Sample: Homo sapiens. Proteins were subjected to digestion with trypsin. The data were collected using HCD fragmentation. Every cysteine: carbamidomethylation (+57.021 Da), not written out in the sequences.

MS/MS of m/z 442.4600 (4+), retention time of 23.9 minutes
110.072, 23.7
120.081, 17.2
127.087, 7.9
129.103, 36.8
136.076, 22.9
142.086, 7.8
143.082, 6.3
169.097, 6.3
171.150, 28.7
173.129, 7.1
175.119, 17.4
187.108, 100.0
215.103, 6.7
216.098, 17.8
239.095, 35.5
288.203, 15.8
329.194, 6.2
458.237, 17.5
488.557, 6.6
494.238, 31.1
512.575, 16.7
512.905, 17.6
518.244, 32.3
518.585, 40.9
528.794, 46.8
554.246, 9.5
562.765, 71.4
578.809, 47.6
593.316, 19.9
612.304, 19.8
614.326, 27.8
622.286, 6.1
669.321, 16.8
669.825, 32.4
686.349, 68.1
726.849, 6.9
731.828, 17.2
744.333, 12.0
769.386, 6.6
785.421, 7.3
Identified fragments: 175.119 (y1), 494.238 (y7++), 562.765 (y8++), 612.304 (y9++), 669.321 (y10++), 518.244 (y12+++), 215.103 (b2), 554.246 (y8-NH3++), 744.333 (b12-H2O++), 187.108 (a2), 110.072 (imm H), 136.076 (imm Y)
Peptide candidates:
#1 DVTNNVHYENYRSR 90%
PTMs: none
Formula: C74H111N25O26
Theoretical neutral mass: 1765.8132 Da
Intensity explained: 39%
From protein: Septin-7 (SEPTIN7, Q16181)
Stretches of unproven order: D1-V2, T3-N4, Y8-S13